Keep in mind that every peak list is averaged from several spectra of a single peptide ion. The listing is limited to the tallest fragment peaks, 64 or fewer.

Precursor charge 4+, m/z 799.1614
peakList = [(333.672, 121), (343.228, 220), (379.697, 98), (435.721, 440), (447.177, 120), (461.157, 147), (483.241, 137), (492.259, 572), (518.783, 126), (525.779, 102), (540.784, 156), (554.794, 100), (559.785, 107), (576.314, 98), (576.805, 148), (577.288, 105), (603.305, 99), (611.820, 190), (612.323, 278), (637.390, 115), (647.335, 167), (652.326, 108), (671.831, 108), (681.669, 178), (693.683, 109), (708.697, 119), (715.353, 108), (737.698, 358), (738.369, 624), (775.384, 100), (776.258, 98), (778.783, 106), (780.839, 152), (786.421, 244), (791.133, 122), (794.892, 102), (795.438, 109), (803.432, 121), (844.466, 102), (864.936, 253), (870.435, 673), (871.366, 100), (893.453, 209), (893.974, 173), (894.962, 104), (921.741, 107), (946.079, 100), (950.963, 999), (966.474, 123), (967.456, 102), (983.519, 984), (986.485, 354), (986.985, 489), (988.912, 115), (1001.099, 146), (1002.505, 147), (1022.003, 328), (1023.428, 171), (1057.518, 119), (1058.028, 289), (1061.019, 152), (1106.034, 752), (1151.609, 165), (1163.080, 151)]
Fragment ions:
y3: 343.228
y16++: 864.936
y17++: 893.453
y18++: 950.963
y19++: 986.485
y20++: 1022.003
y20+++: 681.669
y21++: 1057.518
y22++: 1106.034
y22+++: 737.698
y23+++: 775.384
y29+++: 1002.505
b8: 870.435
b8++: 435.721
b9: 983.519
b9++: 492.259
b10++: 540.784
b11: 1151.609
b11++: 576.314
b12++: 611.820
b13++: 647.335
b7-H2O: 738.369
b9-NH3: 966.474
b12-NH3++: 603.305
parent-NH3++++: 794.892
int(SPFD): 447.177
b12++ iso1: 612.323
y19++ iso1: 986.985
y21++ iso1: 1058.028
First choice: TSSVRPQNLPAAAN[Deamidated]GSASERPLAQSPFDPVK
Confidence: 0.90
Modifications: deamidation on N14
Elemental formula: C137H221N41O47
Theoretical neutral mass: 3192.6164 Da
Bond coverage: 10 of 30

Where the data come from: The sample under study is from Zea mays. Method used for fragmentation: CID.